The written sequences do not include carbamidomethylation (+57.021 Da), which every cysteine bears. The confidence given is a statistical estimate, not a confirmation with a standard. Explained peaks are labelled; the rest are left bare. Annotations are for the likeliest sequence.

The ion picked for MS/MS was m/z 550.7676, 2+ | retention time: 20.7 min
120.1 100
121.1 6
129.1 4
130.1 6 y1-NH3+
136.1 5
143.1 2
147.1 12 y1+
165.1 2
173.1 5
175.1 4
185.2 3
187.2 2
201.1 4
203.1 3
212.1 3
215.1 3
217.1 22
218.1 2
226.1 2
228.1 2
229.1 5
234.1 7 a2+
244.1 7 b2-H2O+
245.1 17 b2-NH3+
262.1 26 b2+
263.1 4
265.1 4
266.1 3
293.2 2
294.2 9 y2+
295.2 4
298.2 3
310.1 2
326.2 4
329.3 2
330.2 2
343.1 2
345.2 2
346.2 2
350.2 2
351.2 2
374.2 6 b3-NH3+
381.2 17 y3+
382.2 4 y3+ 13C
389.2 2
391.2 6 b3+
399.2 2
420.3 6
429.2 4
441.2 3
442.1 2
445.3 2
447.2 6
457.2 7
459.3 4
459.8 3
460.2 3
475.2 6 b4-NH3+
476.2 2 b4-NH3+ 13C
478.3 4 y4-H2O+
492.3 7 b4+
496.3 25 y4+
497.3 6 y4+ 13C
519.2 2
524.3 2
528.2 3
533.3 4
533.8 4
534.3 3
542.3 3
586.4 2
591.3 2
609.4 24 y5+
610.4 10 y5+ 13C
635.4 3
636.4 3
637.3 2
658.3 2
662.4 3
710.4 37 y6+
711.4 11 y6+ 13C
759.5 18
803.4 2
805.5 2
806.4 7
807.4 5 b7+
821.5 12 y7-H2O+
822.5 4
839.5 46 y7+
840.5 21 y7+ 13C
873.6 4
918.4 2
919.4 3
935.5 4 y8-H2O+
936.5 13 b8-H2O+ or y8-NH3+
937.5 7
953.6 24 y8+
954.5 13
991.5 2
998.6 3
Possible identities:
#1 FNETIDSFK - secure, 99%
Mods: none | Molecular formula: C50H73N11O17 | Theoretical neutral mass: 1099.5186 Da | Error: +1.9 ppm | Cleavages seen: 8 of 8 | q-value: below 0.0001 | Protein match: peptidylprolyl isomerase (Nmar_0007, A9A4Z8) | Taxon: Nitrosopumilus maritimus

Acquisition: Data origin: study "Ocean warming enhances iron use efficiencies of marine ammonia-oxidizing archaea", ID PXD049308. Sample species: Nitrosopumilus maritimus SCM1. Recorded for this sample: strain: SCM1; material: whole cells; medium: trace metal clean medium with 1 mM ammonia. Digested with trypsin. These spectra were measured on Orbitrap Fusion. Low-resolution MS/MS; allow 0.5 m/z on fragment masses.